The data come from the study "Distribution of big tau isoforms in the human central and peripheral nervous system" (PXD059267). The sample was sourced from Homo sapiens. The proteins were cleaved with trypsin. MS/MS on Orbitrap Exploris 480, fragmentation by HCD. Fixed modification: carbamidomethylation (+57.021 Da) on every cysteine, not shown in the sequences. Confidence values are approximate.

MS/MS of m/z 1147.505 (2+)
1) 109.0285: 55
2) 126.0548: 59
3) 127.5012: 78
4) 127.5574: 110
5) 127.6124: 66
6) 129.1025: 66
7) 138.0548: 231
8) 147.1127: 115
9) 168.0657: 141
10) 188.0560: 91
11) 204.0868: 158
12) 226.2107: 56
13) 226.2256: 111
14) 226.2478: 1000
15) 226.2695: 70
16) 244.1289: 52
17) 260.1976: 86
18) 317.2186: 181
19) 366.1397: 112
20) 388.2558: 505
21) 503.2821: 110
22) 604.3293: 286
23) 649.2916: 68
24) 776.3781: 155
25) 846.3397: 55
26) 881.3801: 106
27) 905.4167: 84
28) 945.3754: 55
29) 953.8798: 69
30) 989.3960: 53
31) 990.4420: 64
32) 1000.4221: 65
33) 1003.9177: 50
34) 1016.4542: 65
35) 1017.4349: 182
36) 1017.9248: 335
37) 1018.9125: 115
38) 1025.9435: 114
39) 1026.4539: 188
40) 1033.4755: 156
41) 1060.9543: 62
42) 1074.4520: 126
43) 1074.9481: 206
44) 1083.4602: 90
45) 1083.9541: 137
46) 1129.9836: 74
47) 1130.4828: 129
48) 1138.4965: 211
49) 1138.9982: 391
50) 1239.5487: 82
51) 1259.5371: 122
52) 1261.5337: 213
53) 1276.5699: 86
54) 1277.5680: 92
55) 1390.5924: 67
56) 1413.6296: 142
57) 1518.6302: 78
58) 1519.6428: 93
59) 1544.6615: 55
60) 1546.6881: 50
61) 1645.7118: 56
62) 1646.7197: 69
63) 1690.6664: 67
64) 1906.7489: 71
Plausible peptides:
#1 KDQGGYTMHQDQEGDTDAGLK (confidence 0.99)
Modifications: none
Formula: C93H144N28O38S
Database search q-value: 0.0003
Protein match: Microtubule-associated protein tau (MAPT, P10636)
Position in protein: 24-44
Assignments:
m/z 129.1025: y1-H2O
m/z 147.1127: y1
m/z 244.1289: b2
m/z 260.1976: y2
m/z 317.2186: y3
m/z 388.2558: y4
m/z 503.2821: y5
m/z 604.3293: y6
m/z 649.2916: b6
m/z 776.3781: y8
m/z 881.3801: b8
m/z 905.4167: y9
m/z 945.3754: b17-NH3^2+
m/z 953.8798: b17^2+
m/z 989.3960: b18^2+
m/z 1000.4221: b9-H2O
m/z 1016.4542: y10-NH3
m/z 1017.4349: y19-NH3^2+
m/z 1025.9435: y19^2+
m/z 1026.4539: y19^2+ isotope
m/z 1033.4755: y10
m/z 1074.4520: b20^2+
m/z 1074.9481: y20-NH3^2+
m/z 1083.4602: y20^2+
m/z 1083.9541: y20^2+ isotope
m/z 1130.4828: y11-H2O
m/z 1138.4965: parent-H2O^2+
m/z 1138.9982: parent-NH3^2+
m/z 1259.5371: y12-NH3
m/z 1261.5337: b11
m/z 1276.5699: y12
m/z 1277.5680: y12 isotope
m/z 1413.6296: y13
m/z 1518.6302: b13
m/z 1519.6428: b13 isotope
m/z 1544.6615: y14
m/z 1645.7118: y15
m/z 1646.7197: y15 isotope
m/z 1690.6664: b15
m/z 1906.7489: b17